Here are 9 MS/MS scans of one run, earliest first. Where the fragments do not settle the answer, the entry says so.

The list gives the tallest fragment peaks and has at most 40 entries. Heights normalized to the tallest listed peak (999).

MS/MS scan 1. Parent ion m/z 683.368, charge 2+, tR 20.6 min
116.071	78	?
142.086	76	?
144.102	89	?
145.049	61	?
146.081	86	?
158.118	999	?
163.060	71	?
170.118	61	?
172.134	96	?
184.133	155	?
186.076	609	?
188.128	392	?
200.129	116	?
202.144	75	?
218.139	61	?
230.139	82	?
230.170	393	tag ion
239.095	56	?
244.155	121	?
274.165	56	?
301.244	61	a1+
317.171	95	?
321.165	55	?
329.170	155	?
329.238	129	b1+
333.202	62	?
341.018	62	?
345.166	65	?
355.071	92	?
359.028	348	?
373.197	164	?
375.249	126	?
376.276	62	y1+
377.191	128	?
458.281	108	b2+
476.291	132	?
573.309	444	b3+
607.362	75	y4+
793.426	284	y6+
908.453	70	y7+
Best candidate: [TMT6plex]-VEN[Deamidated]GESGSK[TMT6plex] (very strong, 99%)
Modifications: a TMT 6/10/11-plex tag on the N-terminus, deamidation on N3 and a TMT 6/10/11-plex tag on K9
Chemical formula: C51[13C]8H98N12[15N]2O22
Organism: Mus musculus

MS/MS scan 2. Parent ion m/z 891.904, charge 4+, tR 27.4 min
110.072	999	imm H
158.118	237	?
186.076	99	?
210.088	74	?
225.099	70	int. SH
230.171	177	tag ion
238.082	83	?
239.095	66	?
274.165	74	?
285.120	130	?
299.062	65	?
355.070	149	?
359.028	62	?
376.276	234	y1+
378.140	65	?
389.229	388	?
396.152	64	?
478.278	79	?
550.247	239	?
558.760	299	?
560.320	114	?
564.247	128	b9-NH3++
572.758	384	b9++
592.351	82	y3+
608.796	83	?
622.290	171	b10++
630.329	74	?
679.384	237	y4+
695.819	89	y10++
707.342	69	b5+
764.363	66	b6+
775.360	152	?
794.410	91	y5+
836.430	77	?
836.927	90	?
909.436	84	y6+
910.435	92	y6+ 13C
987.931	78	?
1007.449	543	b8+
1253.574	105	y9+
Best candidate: [TMT6plex]-SESSSGENHVVDEGSQDLSHSEQDDSSEK[TMT6plex] isolated at M+1 (strong, 90%)
Modifications: a TMT 6/10/11-plex tag on the N-terminus and a TMT 6/10/11-plex tag on K29
Chemical formula: C136[13C]8H225N39[15N]2O64

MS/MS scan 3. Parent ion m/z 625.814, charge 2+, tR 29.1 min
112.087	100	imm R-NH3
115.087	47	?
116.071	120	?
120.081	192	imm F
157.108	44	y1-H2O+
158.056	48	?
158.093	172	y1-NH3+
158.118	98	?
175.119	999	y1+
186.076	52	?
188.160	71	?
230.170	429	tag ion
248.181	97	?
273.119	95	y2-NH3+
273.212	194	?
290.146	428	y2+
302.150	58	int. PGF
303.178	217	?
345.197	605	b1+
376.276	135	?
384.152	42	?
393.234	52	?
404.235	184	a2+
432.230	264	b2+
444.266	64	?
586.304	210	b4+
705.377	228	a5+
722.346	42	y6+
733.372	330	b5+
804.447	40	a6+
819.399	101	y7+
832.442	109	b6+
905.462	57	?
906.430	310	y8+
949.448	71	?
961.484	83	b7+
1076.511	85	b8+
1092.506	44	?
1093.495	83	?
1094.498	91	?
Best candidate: [TMT6plex]-DSPGFVEDR (very strong, 99%)
Modifications: a TMT 6/10/11-plex tag on the N-terminus
Chemical formula: C51[13C]4H84N13[15N]O19
Organism: Mus musculus
Peptide ends: one end was not made by the enzyme

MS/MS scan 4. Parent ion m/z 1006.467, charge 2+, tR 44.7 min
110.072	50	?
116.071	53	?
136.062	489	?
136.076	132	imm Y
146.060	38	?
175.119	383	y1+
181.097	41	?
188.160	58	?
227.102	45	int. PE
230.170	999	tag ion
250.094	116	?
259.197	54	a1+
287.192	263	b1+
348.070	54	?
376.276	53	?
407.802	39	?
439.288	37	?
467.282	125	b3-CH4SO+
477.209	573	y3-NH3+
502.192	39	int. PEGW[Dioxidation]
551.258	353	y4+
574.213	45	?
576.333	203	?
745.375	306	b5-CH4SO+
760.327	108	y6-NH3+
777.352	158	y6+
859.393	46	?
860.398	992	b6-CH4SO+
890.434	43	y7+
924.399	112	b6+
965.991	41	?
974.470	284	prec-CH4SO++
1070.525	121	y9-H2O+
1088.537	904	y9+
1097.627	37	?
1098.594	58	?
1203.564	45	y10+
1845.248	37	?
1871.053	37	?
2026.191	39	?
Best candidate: [TMT6plex]-GPM[Oxidation]YDDPTLPEGW[Dioxidation]TR (strong, 85%); else something else (very weak, 15%)
Modifications: a TMT 6/10/11-plex tag on the N-terminus, oxidation on M3 and dioxidation on W13
Chemical formula: C85[13C]4H131N20[15N]O30S
Organism: Mus musculus

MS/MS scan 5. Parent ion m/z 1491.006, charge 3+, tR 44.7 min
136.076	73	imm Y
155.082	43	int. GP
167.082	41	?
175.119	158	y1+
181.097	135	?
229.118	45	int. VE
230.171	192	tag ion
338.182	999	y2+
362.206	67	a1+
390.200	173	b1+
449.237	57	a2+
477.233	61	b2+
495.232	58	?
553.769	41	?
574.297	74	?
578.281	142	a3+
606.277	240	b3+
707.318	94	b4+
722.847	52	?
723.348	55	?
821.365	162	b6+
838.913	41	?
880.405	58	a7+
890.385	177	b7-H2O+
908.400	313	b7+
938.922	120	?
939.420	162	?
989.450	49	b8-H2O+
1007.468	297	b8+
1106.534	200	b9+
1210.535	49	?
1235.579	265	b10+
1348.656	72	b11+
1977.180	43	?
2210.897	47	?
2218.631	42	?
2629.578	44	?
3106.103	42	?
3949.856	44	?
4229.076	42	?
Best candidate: [TMT6plex]-C[Carbamidomethyl]SETGGSVVELPTVSQEPSGPSDSETDC[Carbamidomethyl]M[Oxidation]YGN[Deamidated]GK[TMT6plex]DYR (moderate, 70%); else [TMT6plex]-C[Carbamidomethyl]SETGGSVVELPTVSQEPSGPSDSETDC[Carbamidomethyl]M[Oxidation]YGNGK[TMT6plex]DYR isolated at M+1 (very weak, 10%); else something else (very weak, 20%)

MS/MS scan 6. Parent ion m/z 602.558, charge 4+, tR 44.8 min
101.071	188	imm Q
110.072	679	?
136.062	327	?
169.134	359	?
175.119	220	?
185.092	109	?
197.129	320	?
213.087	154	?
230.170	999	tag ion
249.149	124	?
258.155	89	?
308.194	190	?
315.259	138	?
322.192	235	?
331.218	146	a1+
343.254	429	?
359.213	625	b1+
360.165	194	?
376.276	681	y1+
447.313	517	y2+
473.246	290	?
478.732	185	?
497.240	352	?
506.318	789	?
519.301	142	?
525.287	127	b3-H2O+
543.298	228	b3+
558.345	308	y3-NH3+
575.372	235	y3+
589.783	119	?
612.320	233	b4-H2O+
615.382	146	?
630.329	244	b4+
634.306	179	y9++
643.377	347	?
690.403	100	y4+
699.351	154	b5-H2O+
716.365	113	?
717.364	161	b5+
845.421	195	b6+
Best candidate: [TMT6plex]-EPSSSQPVVPVDVEDQAK[TMT6plex] plus a calcium ion in place of two protons (+37.947 Da), site not determined (strong, 90%)
Organism: Mus musculus

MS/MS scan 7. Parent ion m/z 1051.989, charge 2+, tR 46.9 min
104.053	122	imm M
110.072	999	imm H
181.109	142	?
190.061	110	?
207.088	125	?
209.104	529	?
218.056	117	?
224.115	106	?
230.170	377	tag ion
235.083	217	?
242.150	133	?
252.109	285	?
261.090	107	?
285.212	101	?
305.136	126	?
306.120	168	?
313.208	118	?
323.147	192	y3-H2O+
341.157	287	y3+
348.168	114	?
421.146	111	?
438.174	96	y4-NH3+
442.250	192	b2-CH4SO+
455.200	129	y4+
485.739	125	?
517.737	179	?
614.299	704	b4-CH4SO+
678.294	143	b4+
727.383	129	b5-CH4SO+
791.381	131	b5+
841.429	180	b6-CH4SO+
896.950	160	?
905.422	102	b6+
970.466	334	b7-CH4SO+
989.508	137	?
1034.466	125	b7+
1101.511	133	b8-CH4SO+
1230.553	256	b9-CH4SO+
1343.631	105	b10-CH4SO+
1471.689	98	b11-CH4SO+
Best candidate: [TMT6plex]-M[Oxidation]EGDLNEMEIQLNHAN (strong, 90%)
Modifications: a TMT 6/10/11-plex tag on the N-terminus and oxidation on M1
Chemical formula: C83[13C]4H140N23[15N]O32S2
Peptide ends: one end was not made by the enzyme

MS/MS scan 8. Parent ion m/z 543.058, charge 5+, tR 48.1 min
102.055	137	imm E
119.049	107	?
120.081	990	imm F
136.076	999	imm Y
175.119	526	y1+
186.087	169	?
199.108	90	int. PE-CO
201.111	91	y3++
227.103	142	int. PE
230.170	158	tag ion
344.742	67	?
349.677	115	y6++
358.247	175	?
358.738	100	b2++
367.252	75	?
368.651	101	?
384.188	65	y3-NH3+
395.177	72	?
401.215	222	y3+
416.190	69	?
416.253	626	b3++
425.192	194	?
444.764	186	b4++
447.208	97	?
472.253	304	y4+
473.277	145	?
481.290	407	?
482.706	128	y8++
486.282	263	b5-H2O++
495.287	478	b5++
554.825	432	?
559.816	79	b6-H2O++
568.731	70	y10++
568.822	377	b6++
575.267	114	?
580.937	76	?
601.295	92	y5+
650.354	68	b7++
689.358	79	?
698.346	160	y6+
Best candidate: [TMT6plex]-K[TMT6plex]EDGTFYEFGDDIPEAPER + a calcium ion in place of two protons (+37.947 Da) (site open) (strong, 90%)
Organism: Mus musculus

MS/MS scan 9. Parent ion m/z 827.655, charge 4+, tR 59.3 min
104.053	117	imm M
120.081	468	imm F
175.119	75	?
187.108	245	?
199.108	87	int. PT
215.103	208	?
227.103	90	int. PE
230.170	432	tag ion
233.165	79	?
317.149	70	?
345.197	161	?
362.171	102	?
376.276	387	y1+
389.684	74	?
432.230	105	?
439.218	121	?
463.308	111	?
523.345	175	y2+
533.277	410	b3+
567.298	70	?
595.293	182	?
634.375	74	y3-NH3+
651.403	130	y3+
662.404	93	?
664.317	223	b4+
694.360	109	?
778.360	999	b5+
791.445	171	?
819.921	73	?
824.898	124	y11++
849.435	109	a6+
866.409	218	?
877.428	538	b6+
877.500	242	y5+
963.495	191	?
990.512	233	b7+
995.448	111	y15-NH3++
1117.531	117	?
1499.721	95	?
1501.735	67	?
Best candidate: [TMT6plex]-SSEMNVLIPTEGGDFNEFPVPEQFK[TMT6plex] and a calcium ion in place of two protons (+37.947 Da), position not fixed by the fragments (weak, 40%); else something else (weak, 60%)

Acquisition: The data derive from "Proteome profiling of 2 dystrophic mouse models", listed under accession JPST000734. Species of origin: Mus musculus. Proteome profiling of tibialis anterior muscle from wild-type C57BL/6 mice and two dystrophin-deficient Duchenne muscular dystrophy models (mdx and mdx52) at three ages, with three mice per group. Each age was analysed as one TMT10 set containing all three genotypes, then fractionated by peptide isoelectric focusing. Sample conditions: strain: C57BL/6 background; material: tibialis anterior muscle; health: mixed: healthy and Duchenne muscular dystrophy models; multiplexed genotypes: wild type, mdx, mdx52 (3 mice each); fraction: IEF fraction 13. Protease used: trypsin. The peptide ions were fragmented by HCD; the mass spectrometer was Q Exactive.